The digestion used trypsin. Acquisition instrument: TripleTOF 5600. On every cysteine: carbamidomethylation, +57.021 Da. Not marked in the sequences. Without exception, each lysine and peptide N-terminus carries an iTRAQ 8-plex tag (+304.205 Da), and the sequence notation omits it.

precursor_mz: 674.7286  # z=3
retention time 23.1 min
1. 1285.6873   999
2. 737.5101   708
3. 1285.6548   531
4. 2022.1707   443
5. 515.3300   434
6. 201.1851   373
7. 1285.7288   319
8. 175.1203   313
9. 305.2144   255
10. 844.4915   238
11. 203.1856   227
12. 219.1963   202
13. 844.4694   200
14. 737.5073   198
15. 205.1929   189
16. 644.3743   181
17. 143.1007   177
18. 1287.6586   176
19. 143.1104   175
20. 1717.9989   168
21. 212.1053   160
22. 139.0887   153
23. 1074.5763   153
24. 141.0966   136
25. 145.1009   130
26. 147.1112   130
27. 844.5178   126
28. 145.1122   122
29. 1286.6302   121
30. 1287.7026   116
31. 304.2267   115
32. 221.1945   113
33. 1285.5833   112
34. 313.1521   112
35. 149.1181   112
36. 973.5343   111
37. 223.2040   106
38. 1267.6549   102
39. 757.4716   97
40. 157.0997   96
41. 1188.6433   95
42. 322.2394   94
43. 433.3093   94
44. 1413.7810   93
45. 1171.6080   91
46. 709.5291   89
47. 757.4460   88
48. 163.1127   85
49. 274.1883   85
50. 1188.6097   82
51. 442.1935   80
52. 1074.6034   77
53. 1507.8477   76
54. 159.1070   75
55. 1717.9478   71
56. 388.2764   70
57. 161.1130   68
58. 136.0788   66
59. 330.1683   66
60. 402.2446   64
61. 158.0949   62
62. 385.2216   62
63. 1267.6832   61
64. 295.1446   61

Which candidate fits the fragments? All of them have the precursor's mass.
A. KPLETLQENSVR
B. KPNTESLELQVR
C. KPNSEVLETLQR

Candidate B: KPNTESLELQVR.

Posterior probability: 99%
Interpreted peaks:
y1-NH3: 158.09
y1: 175.12
y2: 274.19
intact tag: 305.21
int(PNT): 313.15
int(ESL): 330.17
y3-NH3: 385.22
y3: 402.24
int(PNTE): 442.19
y4: 515.33
y5: 644.37
a1: 709.53
b1: 737.51
y6: 757.45
y7: 844.49
y8: 973.53
y9: 1074.58
y10-NH3: 1171.61
y10: 1188.61
y11-H2O: 1267.65
y11: 1285.69
b8: 1507.85
precursor: 2022.17